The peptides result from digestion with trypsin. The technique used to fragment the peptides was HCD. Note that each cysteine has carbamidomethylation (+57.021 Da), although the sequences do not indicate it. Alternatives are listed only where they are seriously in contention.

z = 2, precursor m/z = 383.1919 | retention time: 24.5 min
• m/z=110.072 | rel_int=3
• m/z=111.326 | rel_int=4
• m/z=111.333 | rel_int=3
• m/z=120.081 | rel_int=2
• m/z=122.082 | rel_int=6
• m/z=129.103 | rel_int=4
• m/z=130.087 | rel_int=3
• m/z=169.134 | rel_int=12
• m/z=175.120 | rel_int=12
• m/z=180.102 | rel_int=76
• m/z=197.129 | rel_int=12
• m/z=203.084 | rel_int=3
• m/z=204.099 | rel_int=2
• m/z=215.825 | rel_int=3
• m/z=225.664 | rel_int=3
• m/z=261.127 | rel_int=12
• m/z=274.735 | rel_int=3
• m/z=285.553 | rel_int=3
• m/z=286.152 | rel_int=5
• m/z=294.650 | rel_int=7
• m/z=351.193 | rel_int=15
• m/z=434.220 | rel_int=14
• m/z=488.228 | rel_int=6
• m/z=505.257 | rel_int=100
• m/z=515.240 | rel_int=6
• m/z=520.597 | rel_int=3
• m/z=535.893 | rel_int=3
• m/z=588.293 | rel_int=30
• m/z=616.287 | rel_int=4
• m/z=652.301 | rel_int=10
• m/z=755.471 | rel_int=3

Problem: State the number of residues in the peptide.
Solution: Number of residues: 6.

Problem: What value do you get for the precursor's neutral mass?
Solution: 764.369 Da, the result of (m/z minus 1.00728) times 2.

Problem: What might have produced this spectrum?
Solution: LM[Oxidation]AMQR (0.95)

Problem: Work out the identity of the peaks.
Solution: 175.120 [y1] | 197.129 [b2-CH4SO] | 203.084 [int. AM] | 261.127 [b2] | 286.152 [y2-NH3] | 351.193 [parent-CH4SO++] | 434.220 [y3] | 488.228 [y4-NH3] | 505.257 [y4] | 588.293 [y5-CH4SO] | 652.301 [y5]

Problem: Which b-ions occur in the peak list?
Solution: b2.